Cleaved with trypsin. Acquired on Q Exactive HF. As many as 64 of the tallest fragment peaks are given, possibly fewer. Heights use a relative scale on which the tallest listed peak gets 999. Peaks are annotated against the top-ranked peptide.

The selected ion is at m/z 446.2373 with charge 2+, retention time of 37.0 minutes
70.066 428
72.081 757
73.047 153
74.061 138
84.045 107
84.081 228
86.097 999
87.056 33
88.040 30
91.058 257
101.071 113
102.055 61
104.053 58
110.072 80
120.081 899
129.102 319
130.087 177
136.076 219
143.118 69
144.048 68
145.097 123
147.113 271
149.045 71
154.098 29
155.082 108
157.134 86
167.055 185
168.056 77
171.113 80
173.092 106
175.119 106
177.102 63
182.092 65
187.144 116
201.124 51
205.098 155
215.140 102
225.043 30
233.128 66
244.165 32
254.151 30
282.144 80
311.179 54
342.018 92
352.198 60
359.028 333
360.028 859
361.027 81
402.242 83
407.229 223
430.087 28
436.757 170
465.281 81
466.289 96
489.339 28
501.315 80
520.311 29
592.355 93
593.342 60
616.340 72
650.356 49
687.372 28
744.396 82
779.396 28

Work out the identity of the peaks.
y1 +R (175.119), y3 +IN (402.242), y4 +V (501.315), y5 +D (616.340), y6 +A (687.372), y7 +G (744.396), b2 +FG (205.098), a2 (177.102), immonium V (72.081), immonium L/I (86.097), immonium N (87.056), immonium D (88.040), immonium F (120.081)

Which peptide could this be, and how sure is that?
FGADVINR, confident

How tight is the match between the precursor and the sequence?
Theoretical m/z 446.2378; mass error -1.1 ppm.

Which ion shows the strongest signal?
The peak at m/z 86.097 belongs to immonium L/I, i.e. the immonium ion of leucine or isoleucine.

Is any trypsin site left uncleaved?
Zero missed sites.